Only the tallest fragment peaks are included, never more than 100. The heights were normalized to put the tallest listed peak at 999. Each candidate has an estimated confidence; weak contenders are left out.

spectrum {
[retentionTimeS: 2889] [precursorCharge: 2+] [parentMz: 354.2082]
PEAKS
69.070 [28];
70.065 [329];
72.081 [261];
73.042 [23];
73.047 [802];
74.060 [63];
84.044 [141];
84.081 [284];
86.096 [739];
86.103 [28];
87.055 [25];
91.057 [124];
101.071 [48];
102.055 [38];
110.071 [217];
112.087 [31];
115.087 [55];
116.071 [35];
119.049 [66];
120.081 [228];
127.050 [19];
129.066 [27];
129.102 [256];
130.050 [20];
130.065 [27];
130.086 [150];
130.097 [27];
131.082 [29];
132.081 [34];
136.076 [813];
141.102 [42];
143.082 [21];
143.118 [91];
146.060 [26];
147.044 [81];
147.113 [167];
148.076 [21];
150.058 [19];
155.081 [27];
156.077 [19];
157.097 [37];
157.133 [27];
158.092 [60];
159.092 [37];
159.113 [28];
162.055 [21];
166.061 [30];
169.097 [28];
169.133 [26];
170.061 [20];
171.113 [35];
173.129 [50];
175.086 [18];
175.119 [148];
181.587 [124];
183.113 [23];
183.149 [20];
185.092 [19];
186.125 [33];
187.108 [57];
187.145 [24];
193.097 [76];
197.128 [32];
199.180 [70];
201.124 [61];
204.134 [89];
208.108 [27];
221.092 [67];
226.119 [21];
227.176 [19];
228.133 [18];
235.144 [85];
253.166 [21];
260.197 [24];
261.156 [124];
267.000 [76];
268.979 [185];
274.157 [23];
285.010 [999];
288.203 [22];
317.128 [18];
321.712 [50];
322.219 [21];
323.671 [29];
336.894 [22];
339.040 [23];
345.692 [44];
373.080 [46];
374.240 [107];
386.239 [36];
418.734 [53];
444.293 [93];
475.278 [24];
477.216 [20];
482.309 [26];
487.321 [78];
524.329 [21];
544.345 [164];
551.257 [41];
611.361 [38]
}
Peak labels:
- 147.113: y1
- 204.134: y2
- 261.156: y3
- 374.240: y4
- 487.321: y5
- 544.345: y6
- 221.092: b2
- 129.102: y1-H2O
- 130.086: y1-NH3
- 186.125: y2-H2O
- 187.108: y2-NH3
- 193.097: a2
- 345.692: precursor-NH3²⁺
- 228.133: internal LGG
- 84.081: Imm-K-NH3
- 86.096: Imm-L/I
- 136.076: Imm-Y
Candidate sequences:
* YGLLGGK: 95%
Monoisotopic mass: 706.4014 Da; Intensity explained: 35%; Cleavages seen: 6 of 6; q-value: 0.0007; Protein: Tenascin-X (TNXB, P22105); Protein positions: 3518-3524; Organism: Homo sapiens; Residues the ladder does not order: none

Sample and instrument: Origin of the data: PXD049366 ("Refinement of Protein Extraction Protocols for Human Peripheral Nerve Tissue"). The sample was prepared from Homo sapiens. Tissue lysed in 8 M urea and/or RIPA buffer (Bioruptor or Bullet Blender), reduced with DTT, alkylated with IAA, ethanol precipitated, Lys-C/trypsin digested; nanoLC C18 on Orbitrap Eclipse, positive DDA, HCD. Sample conditions: material: sural nerve tissue, fresh frozen; extract: RIPA buffer then 8 M urea, Bullet Blender; dose: 10000 µg tissue. Digestion protease: trypsin. Peptides were fragmented with HCD and the spectra were recorded on Orbitrap Eclipse.